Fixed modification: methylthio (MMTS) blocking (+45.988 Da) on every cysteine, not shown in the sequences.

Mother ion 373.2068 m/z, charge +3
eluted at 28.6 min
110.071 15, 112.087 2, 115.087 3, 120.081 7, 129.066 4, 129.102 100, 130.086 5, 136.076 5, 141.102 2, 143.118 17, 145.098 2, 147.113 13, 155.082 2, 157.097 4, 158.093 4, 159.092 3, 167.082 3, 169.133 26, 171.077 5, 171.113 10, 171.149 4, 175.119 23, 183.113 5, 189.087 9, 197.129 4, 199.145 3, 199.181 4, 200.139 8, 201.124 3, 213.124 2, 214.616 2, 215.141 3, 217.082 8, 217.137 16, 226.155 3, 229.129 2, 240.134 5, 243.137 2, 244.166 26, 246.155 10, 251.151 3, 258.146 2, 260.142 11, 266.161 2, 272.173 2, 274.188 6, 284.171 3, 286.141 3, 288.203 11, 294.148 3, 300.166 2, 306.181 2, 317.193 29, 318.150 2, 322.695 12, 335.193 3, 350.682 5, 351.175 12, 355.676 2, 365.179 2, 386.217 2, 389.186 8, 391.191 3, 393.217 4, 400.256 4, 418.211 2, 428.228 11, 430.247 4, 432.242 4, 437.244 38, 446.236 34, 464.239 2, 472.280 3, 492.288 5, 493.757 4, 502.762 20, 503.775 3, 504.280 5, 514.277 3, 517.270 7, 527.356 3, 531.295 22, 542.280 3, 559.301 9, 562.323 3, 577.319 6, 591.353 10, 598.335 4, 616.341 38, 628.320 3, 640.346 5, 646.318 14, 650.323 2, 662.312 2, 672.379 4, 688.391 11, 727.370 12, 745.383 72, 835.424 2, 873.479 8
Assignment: LMKEGLEAAR - confident, 99%
Chemical formula: C47H84N14O15S
Intensity explained: 39%
Cleavages seen: 8 of 9
Neutral mass: 1116.599 Da
Order not shown by the fragments: G5-L6
Peak annotations: 175.119 y1, 246.155 y2, 317.193 y3, 446.236 y4, 616.341 y6, 745.383 y7, 873.479 y8, 437.244 y8++, 502.762 y9++, 672.379 b6, 158.093 y1-NH3, 229.129 y2-NH3, 300.166 y3-NH3, 428.228 y4-H2O, 214.616 y4-H2O++, 598.335 y6-H2O, 727.370 y7-H2O, 493.757 y9-H2O++, 217.137 a2, 559.301 p++, 389.186 internal MKE, 112.087 immonium R-NH3

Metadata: Species of origin: Rattus norvegicus. Sample conditions: strain: BXH6 recombinant inbred; material: liver; genotype: wild type. Proteolysis: trypsin. The instrument in this experiment was Orbitrap Exploris 480; ions were fragmented by HCD.